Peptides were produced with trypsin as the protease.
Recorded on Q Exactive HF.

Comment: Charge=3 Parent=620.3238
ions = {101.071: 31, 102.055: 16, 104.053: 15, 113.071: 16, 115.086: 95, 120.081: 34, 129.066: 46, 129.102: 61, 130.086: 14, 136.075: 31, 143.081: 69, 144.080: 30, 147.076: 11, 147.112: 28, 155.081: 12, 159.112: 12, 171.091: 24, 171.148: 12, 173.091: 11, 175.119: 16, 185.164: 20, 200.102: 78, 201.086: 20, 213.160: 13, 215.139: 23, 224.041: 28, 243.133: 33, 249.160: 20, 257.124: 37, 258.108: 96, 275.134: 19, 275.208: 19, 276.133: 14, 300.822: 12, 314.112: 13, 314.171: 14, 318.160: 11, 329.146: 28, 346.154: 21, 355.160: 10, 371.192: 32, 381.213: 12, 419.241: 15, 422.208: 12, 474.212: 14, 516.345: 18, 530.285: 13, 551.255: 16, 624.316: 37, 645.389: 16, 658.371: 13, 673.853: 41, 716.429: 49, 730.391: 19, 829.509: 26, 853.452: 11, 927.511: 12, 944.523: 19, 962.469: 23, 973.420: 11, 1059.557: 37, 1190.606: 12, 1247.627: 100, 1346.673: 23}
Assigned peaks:
147.112 → y1 +K
275.208 → y2 +K
516.345 → y4 +QI
645.389 → y5 +E
716.429 → y6 +A
829.509 → y7 +L
1059.557 → y9 +DD
530.285 → y9^2
1190.606 → y10 +M
1247.627 → y11 +G
624.316 → y11^2
673.853 → y12^2 +V
730.391 → y13^2 +L
143.081 → b2 +AA
200.102 → b3 +G
129.102 → y1-H2O
130.086 → y1-NH3
927.511 → y8-NH3
115.086 → a2
129.066 → int. AG
173.091 → int. AE-CO
185.164 → int. LV-CO
201.086 → int. AE
213.160 → int. LV
215.139 → int. EL-CO
243.133 → int. EL
258.108 → int. EQ
314.171 → int. AEL
329.146 → int. AEQ
371.192 → int. EQI
101.071 → immonium Q
102.055 → immonium E
104.053 → immonium M
Proposed peptide: AAGAELVGMDDLAEQIKK
Est. probability: 99%
Formula: C79H135N21O28S; Calculated monoisotopic mass: 1857.9506 Da; Matched intensity: 67%; Residues whose order the peaks leave open: A4-E5, Q15-I16